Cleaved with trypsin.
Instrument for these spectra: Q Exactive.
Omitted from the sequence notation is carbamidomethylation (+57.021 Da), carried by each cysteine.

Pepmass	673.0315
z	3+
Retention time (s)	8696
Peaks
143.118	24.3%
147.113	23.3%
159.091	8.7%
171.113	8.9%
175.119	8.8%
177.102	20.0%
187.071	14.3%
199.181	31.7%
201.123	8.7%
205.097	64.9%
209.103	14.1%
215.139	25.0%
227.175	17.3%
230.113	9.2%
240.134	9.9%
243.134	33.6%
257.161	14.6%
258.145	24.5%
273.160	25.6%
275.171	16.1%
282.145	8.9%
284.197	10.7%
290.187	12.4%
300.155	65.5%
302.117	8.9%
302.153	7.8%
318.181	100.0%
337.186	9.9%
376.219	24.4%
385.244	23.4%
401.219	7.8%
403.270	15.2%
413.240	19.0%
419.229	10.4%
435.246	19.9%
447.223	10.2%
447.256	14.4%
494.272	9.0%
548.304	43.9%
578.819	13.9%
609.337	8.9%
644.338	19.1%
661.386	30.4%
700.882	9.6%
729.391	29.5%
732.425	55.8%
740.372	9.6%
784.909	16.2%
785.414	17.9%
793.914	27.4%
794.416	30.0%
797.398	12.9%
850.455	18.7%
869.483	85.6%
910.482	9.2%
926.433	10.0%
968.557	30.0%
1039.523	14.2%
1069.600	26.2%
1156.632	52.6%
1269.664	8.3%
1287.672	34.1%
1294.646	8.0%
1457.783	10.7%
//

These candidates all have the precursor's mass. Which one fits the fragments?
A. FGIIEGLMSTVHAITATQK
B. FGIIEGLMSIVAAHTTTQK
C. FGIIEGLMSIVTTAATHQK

Option A, FGIIEGLMSTVHAITATQK. Matching the b and y ions to the spectrum gives 22 for A, 15 for B and 14 for C.

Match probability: 0.99
Explained peaks: 147.113 y1 | 275.171 y2 | 376.219 y3 | 447.256 y4 | 548.304 y5 | 661.386 y6 | 732.425 y7 | 869.483 y8 | 435.246 y8++ | 968.557 y9 | 1069.600 y10 | 1156.632 y11 | 578.819 y11++ | 1287.672 y12 | 644.338 y12++ | 700.882 y13++ | 1457.783 y14 | 729.391 y14++ | 793.914 y15++ | 850.455 y16++ | 205.097 b2 | 318.181 b3 | 257.161 y2-H2O | 258.145 y2-NH3 | 1269.664 y12-H2O | 784.909 y15-H2O++ | 177.102 a2 | 290.187 a3 | 143.118 int GI-CO | 171.113 int GI | 187.071 int EG | 199.181 int II-CO | 201.123 int TV | 209.103 int HA | 215.139 int IT | 227.175 int II | 230.113 int TQ | 243.134 int IE | 282.145 int IEG-H2O | 284.197 int GII | 300.155 int IEG | 302.153 int GLM | 413.240 int GIIE | 785.414 y15-H2O++ iso1 | 794.416 y15++ iso1